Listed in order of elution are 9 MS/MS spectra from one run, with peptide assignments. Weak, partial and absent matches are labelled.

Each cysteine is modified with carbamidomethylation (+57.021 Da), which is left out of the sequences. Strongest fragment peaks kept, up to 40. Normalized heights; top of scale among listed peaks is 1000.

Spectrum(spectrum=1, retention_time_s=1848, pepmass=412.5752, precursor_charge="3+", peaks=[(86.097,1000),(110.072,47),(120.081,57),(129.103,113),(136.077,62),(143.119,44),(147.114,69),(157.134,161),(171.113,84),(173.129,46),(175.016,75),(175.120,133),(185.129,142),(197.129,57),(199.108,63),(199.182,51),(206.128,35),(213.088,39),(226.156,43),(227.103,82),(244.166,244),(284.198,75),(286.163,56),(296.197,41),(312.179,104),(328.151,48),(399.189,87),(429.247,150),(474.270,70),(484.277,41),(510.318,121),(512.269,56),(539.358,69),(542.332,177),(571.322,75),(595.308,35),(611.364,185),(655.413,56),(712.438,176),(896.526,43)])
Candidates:
1. LPETAITVVHR [99%]
Assignments: 175.120 = y1+ +R, 312.179 = y2+ +H, 206.128 = y3++ +V, 510.318 = y4+ +V, 611.364 = y5+ +T, 896.526 = y8+ +TAI, 512.269 = b5+, 484.277 = a5+, 328.151 = internal-PET, 399.189 = internal-PETA, 86.097 = Imm-L/I, 110.072 = Imm-H

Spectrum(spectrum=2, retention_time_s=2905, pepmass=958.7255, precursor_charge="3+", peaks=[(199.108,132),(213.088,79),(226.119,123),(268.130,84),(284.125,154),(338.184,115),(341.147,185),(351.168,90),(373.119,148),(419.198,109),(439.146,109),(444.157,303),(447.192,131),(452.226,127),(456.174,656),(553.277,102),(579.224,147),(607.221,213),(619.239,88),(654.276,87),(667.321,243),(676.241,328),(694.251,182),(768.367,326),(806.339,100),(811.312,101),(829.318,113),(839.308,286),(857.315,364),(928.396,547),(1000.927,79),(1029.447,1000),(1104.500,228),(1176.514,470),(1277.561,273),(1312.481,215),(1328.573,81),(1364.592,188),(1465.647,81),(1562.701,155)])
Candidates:
1. CPDAYSYPQDDPTSTFTCTNTNYR [99%]
Assignments: 338.184 = y2+ +YR, 452.226 = y3+ +N, 553.277 = y4+ +T, 667.321 = y5+ +N, 768.367 = y6+ +T, 928.396 = y7+ +C, 1029.447 = y8+ +T, 1176.514 = y9+ +F, 1277.561 = y10+ +T, 1364.592 = y11+ +S, 1465.647 = y12+ +T, 1562.701 = y13+ +P, 373.119 = b3+ +CPD, 444.157 = b4+ +A, 607.221 = b5+ +Y, 694.251 = b6+ +S, 857.315 = b7+ +Y, 1312.481 = b11+, 1000.927 = y17-NH3++, 676.241 = b6-H2O+, 839.308 = b7-H2O+, 579.224 = a5+, 829.318 = a7+, 199.108 = internal-PT, 213.088 = internal-PD, 226.119 = internal-PQ, 284.125 = internal-PDA, 341.147 = internal-PQD, 447.192 = internal-PDAY, 456.174 = internal-PQDD, 654.276 = internal-PQDDPT

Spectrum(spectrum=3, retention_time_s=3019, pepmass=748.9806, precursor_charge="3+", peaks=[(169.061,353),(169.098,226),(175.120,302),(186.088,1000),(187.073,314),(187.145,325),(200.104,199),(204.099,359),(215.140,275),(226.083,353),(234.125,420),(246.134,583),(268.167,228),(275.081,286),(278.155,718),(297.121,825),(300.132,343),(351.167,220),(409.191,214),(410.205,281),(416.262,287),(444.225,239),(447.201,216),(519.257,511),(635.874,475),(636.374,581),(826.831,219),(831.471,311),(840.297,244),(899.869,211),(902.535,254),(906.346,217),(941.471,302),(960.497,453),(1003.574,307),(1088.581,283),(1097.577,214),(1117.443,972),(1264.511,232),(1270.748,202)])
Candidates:
1. GQNFFICNFPNHCESDMK [90%]
Assignments: 278.155 = y2+ +MK, 906.346 = y7+, 1117.443 = y9+ +PN, 1264.511 = y10+ +F, 899.869 = y14++, 186.088 = b2+ +GQ, 300.132 = b3+ +N, 447.201 = b4+ +F, 169.061 = b2-NH3+, 409.191 = internal-NFF

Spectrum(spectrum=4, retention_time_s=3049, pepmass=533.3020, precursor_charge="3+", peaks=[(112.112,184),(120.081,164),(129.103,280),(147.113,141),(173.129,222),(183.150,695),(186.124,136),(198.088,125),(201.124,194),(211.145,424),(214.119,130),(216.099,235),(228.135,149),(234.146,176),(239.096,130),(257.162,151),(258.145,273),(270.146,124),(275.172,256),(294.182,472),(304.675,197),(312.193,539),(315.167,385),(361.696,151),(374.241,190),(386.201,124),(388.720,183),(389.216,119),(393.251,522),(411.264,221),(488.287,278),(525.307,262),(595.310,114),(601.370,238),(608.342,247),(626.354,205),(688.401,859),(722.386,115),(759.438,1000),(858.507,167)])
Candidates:
1. LNRLENLLEEINK [90%]
Assignments: 147.113 = y1+ +K, 374.241 = y3+ +IN, 228.135 = b2+ +LN, 129.103 = y1-H2O+

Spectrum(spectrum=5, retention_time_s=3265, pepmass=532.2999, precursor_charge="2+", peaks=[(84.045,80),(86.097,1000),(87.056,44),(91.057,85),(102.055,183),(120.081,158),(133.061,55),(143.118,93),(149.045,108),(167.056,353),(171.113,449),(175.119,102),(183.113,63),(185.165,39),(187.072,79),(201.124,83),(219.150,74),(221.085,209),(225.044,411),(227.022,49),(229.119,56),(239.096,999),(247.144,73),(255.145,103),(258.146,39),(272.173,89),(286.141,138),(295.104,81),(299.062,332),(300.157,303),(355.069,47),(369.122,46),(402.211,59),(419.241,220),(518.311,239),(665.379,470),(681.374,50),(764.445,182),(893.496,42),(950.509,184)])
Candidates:
1. IGEVFVFPR [99%]
Assignments: 175.119 = y1+ +R, 272.173 = y2+ +P, 419.241 = y3+ +F, 518.311 = y4+ +V, 665.379 = y5+ +F, 764.445 = y6+ +V, 893.496 = y7+ +E, 950.509 = y8+ +G, 171.113 = b2+ +IG, 300.157 = b3+ +E, 255.145 = y2-NH3+, 402.211 = y3-NH3+, 143.118 = a2+, 187.072 = internal-GE, 201.124 = internal-EV-CO, 219.150 = internal-VF-CO, 229.119 = internal-EV, 247.144 = internal-VF, 286.141 = internal-GEV, 84.045 = Imm-E-H2O, 86.097 = Imm-L/I, 102.055 = Imm-E, 120.081 = Imm-F

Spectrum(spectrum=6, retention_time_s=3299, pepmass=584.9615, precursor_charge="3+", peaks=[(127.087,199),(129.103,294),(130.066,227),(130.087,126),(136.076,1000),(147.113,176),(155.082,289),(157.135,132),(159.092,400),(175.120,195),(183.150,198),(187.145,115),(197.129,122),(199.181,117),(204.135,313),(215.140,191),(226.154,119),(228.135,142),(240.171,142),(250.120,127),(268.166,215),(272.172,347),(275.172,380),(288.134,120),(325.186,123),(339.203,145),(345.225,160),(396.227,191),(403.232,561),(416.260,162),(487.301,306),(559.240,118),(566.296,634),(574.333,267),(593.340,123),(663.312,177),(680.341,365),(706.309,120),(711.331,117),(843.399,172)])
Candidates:
1. GPIQITWNYNYGAAGK [99%]
Assignments: 147.113 = y1+ +K, 204.135 = y2+ +G, 275.172 = y3+ +A, 403.232 = y5+ +GA, 566.296 = y6+ +Y, 680.341 = y7+ +N, 843.399 = y8+ +Y, 155.082 = b2+ +GP, 268.166 = b3+ +I, 396.227 = b4+ +Q, 129.103 = y1-H2O+, 130.087 = y1-NH3+, 663.312 = y7-NH3+, 127.087 = a2+, 240.171 = a3+, 187.145 = internal-IT-CO, 197.129 = internal-IT-H2O, 215.140 = internal-IT, 288.134 = internal-TW, 339.203 = internal-PIQ, 136.076 = Imm-Y, 159.092 = Imm-W

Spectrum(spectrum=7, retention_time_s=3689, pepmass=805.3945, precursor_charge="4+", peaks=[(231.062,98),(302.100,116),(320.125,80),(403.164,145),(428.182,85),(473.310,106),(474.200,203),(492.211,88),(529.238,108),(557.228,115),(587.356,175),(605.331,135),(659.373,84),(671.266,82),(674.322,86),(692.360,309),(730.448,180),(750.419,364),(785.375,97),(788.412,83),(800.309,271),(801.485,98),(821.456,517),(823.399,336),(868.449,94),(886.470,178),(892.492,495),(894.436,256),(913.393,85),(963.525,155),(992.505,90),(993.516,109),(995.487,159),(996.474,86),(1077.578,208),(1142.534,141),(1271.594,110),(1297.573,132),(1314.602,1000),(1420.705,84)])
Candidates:
1. LVVTETGWPSAGDENEIGAGSANAAAYNGGLVK [90%]
Assignments: 473.310 = y5+, 587.356 = y6+ +N, 750.419 = y7+ +Y, 821.456 = y8+ +A, 892.492 = y9+ +A, 963.525 = y10+ +A, 1077.578 = y11+ +N, 1420.705 = y16+, 886.470 = b8+, 868.449 = b8-H2O+, 302.100 = internal-GDE, 428.182 = internal-PSAGD, 474.200 = internal-ETGW

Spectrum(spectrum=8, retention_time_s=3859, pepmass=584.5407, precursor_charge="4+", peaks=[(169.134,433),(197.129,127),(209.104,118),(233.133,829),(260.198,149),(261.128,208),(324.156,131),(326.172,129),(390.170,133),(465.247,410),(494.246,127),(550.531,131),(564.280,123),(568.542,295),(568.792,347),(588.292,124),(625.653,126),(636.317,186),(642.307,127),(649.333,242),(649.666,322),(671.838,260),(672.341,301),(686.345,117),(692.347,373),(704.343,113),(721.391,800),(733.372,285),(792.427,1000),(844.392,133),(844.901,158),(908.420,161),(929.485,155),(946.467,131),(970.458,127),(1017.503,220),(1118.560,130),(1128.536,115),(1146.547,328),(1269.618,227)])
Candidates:
1. M[+15.9949]LEAIEREFEAAHAGFEQLK [90%]
Assignments: 260.198 = y2+ +LK, 721.391 = y6+, 792.427 = y7+ +A, 929.485 = y8+ +H, 465.247 = y8++, 625.653 = y16+++, 649.333 = y17+++ +A, 692.347 = y18+++ +E, 261.128 = b2+ +M[+15.9949]L, 390.170 = b3+ +E, 197.129 = b2-CH4SO+, 326.172 = b3-CH4SO+, 233.133 = a2+, 568.542 = parent-CH4SO++++, 209.104 = internal-AH, 568.792 = parent-CH4SO++++ isotope, 649.666 = y17+++ isotope

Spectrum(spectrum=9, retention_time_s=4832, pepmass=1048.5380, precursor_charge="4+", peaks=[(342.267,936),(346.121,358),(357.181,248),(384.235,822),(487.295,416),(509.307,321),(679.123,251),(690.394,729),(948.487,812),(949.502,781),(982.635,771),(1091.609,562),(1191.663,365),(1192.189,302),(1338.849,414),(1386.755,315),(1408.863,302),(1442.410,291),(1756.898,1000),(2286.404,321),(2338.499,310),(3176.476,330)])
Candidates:
1. GPIQLSWNYNYGACGQSLGLDLLRQPELVGSNPTVAFR [60%]
Assignments: 690.394 = y6+, 948.487 = y9+ +GSN, 1386.755 = y13+, 1091.609 = y20++, 1191.663 = y22++ +SL, 509.307 = b5+, 346.121 = internal-CGQ

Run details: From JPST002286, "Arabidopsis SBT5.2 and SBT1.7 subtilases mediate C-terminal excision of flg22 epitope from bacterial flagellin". The study sought Arabidopsis apoplastic proteases that cleave bacterial flagellin at the C-terminus of the flg22 epitope. Proteins secreted into submerged culture medium were separated by native two-dimensional electrophoresis, active gel pieces were found with a fluorescence-quenching substrate and identified by in-gel digestion proteomics. Flagellin digests made with medium from wild-type and subtilase mutant plants were compared, and the leaf apoplast proteome was compared with the submerged culture medium proteome. Conditions of this sample: organism: Arabidopsis thaliana; strain: Columbia; material: submerged culture medium; genotype: wild type; medium: B5 liquid medium with 1% sucrose; extract: Lys-C/trypsin digest. Digestion enzyme: trypsin. The spectra come from Q Exactive, and fragmentation was by HCD.